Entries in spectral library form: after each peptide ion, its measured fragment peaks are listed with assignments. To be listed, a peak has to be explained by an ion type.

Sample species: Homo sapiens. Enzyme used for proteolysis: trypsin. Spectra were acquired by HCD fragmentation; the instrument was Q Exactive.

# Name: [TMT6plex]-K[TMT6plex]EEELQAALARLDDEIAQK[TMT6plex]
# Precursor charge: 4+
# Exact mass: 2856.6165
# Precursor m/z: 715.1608
(230.17,1000) [whole tag]
(358.74,243) [b2^2+]
(376.28,525) [y1]
(423.26,243) [b3^2+]
(487.78,876) [b4^2+]
(504.33,448) [y2]
(544.32,307) [b5^2+]
(575.37,856) [y3]
(608.35,692) [b6^2+]
(642.71,196) [b13^3+]
(643.87,676) [b7^2+]
(679.39,468) [b8^2+]
(681.05,727) [b14^3+]
(688.45,247) [y4]
(710.91,293) [p-17^4+]
(711.15,347) [p-17^4+ 13C]
(724.06,281) [b15^3+]
(735.93,178) [b9^2+]
(786.45,258) [y12^2+]
(817.50,507) [y5]
(821.97,251) [y13^2+]
(886.00,182) [y14^2+]
(886.50,250) [y14^2+ 13C]
(932.53,435) [y6]
(1021.07,218) [b14^2+]
(1085.58,241) [b15^2+]
Confidence: high, 99%